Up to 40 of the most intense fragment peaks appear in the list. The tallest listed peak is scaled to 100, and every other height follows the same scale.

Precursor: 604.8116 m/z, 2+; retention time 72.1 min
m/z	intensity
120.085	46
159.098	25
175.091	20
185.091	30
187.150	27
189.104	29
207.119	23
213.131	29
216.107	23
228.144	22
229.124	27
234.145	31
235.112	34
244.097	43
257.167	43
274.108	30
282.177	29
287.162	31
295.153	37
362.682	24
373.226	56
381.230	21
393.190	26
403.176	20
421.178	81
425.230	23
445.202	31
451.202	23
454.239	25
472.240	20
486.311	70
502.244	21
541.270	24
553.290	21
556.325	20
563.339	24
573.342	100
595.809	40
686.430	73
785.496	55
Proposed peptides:
* ENFPIFAADGK: about even
Measured neutral mass: 1207.609 Da
Explained peaks: 244.097 = b2, 595.809 = prec-H2O²⁺

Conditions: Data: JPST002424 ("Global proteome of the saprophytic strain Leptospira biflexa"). Sample details: organism: Leptospira biflexa; strain: serovar Patoc strain Patoc 1 (Paris); fraction: gel section 9. Protease: trypsin. Run on Q Exactive.